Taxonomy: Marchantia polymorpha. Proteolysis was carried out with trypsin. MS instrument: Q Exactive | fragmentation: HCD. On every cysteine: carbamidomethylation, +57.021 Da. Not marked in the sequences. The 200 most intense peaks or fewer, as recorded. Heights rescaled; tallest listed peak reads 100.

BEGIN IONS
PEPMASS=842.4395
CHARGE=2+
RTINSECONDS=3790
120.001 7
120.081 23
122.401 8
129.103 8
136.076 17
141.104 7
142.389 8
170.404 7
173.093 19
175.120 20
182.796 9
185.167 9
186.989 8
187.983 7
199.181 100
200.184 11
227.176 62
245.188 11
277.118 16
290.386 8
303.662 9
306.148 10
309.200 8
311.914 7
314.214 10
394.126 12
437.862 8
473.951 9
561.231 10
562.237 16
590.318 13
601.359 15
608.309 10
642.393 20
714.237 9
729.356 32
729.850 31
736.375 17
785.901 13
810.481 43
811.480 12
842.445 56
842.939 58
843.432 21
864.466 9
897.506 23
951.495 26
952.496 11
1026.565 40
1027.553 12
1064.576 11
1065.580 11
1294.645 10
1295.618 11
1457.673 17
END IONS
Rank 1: IIYDDLSKQAQAYR
Probability correct: 0.99
Close rivals: none
Elemental formula: C75H118N20O24 | Theoretical neutral mass: 1682.8628 Da | Explained intensity: 52% | Bonds covered: 10 of 13 | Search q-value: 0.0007 | Observed mass: 1682.864 Da | Cleavage: one end was not made by the enzyme | Residues whose order the peaks leave open: A10-Y13
Interpreted peaks: imm Y (136.076), y1 (175.120), a2 (199.181), a2 iso1 (200.184), b2 (227.176), int YDD (394.126), y10^2+ (590.318), y5 (608.309), y12^2+ (729.356), y6 (736.375), y13^2+ (785.901), p^2+ (842.445), p^2+ iso1 (842.939), y7 (864.466), y8 (951.495), y8 iso1 (952.496), y9 (1064.576), y9 iso1 (1065.580), y11 (1294.645), y12 (1457.673)